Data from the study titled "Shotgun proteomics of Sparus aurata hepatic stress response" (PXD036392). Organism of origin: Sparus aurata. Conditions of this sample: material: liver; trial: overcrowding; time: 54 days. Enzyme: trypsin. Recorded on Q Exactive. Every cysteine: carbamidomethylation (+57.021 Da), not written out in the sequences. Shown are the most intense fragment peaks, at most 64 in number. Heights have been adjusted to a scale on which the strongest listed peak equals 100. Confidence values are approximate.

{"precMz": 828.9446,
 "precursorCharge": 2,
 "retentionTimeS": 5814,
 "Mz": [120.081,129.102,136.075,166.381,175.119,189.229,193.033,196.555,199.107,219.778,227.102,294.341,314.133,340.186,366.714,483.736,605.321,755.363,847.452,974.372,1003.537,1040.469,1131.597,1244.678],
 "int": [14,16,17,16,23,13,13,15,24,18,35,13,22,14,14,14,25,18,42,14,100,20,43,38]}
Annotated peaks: 175.119 [y1+ +R], 605.321 [y5+], 847.452 [y7+ +EI], 1003.537 [y9+ +GV], 1131.597 [y10+ +Q], 1244.678 [y11+ +L], 199.107 [int PE-CO], 227.102 [int PE], 314.133 [int SPE], 340.186 [int PEL]
Best hit: VSPELQGVEISITER
Est. probability: 90%
Precursor error: +1.0 ppm
Explained intensity: 63%
Taxon: Sparus aurata
Residues whose order the peaks leave open: V1-E4, G7-V8, E9-I10, S11-E14